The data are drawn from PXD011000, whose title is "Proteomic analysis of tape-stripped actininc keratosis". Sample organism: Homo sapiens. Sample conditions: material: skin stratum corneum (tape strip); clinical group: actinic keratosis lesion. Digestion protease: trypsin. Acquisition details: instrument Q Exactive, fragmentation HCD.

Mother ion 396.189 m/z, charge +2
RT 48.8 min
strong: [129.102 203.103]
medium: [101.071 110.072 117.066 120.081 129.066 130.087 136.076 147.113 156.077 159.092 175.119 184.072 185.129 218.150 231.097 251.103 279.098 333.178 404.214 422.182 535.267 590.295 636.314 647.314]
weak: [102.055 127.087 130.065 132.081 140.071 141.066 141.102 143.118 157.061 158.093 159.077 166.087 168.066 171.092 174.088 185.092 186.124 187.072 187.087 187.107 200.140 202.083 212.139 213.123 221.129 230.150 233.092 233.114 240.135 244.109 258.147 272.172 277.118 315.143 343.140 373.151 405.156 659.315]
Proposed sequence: (+57.02)-SGWADAK
How sure: 0.85
Could also be: other [0.15]
From protein: Histidine ammonia-lyase (HAL, P42357) | Location: 278-284 | Protein's organism: Homo sapiens | Precursor neutral mass: 790.363 Da | Residues whose order the peaks leave open: none
Ion assignments:
129.102  y1-H2O+
218.150  y2+
159.092  immonium W
117.066  a1+
147.113  y1+
404.214  y4+
590.295  y5+
130.087  y1-NH3+
184.072  b2-H2O+
333.178  y3+
647.314  y6+
202.083  b2+
200.140  y2-H2O+
315.143  internal GWA
373.151  internal WAD
174.088  a2+